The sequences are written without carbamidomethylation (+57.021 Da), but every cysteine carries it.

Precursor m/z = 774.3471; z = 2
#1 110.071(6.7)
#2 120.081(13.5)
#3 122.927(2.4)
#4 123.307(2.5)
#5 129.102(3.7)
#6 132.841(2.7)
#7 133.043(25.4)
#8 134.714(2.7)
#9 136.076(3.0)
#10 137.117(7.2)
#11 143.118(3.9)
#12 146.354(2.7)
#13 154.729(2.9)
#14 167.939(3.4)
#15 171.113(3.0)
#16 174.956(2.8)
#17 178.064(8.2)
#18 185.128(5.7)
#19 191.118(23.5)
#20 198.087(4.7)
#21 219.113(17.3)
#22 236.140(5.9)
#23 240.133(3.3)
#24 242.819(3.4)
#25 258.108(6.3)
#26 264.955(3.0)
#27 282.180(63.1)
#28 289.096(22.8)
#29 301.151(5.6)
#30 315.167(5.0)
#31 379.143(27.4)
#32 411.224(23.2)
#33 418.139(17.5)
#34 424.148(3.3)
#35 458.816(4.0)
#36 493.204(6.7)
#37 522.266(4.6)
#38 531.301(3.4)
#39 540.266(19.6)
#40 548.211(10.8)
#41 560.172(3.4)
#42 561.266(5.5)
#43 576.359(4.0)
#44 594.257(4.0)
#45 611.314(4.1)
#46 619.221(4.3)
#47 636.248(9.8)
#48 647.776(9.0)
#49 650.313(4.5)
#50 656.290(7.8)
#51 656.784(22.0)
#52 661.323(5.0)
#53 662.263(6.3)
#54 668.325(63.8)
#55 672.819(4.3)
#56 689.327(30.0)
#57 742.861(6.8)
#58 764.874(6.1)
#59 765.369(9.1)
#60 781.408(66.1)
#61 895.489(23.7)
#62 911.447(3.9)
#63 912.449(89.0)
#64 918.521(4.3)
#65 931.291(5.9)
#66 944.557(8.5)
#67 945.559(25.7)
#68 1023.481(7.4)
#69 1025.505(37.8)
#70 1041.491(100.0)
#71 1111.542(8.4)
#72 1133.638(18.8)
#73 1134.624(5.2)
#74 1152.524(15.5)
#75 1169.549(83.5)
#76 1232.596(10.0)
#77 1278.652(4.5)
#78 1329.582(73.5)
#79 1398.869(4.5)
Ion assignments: {"y(1)": 185.128, "y(2)": 282.180, "y(3)": 411.224, "y(4)": 540.266, "y(5)": 668.325, "y(6)": 781.408, "y(7)": 912.449, "y(8)": 1041.491, "y(9)": 1169.549, "y(10)": 1329.582, "b(2)": 219.113, "b(3)": 379.143, "b(5)": 636.248, "y(5)-H2O": 650.313, "y(8)-H2O": 1023.481, "y(9)-NH3": 1152.524, "y(10)-H2O++": 656.290, "y(10)-NH3++": 656.784, "b(5)-NH3": 619.221, "a(2)": 191.118, "int QE": 258.108, "int CQ": 289.096, "int CQE": 418.139, "imm(F)": 120.081, "imm(C(cam))": 133.043}
Hits:
1) AFCQEMLQEEPR[+10.0083] - confident, 99%
Monoisotopic mass: 1546.6784 Da | Share of listed intensity explained: 68% | Bond coverage: 10 of 11 | Neutral mass: 1546.680 Da

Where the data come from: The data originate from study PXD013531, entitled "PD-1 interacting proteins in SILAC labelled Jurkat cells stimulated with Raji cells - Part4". The analysed material came from Homo sapiens. Sample details: strain: Jurkat T cells with heavy-labelled Raji B cells; material: PD-1-OST affinity-purified complexes from cell lysate; extract: Strep-Tactin affinity purification. Cleaved with trypsin. Spectrometer: Orbitrap Fusion Lumos. The software merged each recognised isotope cluster into one peak at charge 1.